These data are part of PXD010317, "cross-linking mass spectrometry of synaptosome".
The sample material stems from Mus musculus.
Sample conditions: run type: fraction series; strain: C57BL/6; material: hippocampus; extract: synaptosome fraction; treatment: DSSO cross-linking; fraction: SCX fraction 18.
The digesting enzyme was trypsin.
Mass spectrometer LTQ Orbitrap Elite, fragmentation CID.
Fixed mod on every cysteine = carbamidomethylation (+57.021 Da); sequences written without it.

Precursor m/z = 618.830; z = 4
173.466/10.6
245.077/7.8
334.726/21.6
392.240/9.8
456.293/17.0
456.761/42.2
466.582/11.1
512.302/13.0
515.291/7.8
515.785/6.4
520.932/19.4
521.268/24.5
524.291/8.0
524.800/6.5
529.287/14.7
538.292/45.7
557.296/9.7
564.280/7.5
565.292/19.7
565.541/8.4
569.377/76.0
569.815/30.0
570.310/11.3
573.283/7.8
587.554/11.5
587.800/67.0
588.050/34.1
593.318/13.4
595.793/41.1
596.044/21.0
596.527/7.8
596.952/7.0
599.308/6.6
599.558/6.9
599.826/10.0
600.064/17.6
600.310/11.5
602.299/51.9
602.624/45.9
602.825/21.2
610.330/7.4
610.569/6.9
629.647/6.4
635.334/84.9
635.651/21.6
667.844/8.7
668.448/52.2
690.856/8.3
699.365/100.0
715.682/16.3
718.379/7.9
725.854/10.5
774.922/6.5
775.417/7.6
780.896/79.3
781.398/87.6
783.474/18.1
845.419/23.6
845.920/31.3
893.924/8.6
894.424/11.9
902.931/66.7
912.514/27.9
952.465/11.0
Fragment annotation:
mz,ion
512.302,y9^2
569.815,y10^2
635.334,y11^2
699.365,y12^2
466.582,y12^3
780.896,y13^2
520.932,y13^3
845.419,y14^2
902.931,y15^2
952.465,y16^2
456.293,b4
569.377,b5
668.448,b6
334.726,b6^2
783.474,b7
392.240,b7^2
912.514,b8
456.761,b8^2
538.292,b9^2
667.844,b11^2
690.856,y12-NH3^2
893.924,y15-H2O^2
894.424,y15-NH3^2
529.287,b9-H2O^2
593.318,b10-H2O^2
245.077,internal DE
521.268,y13^3 iso1
781.398,y13^2 iso1
845.920,y14^2 iso1
Best candidate: RLSVLVDEYQMDFHPSPVVLK, probability 90%
Modified residues: none
Calculated mass: 2471.2883 Da
Intensity explained: 63%
Backbone bonds with an ion: 9 of 20
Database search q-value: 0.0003
Organism: Mus musculus
Observed mass: 2471.291 Da
Order taken from the database: R1-V4, F13-K21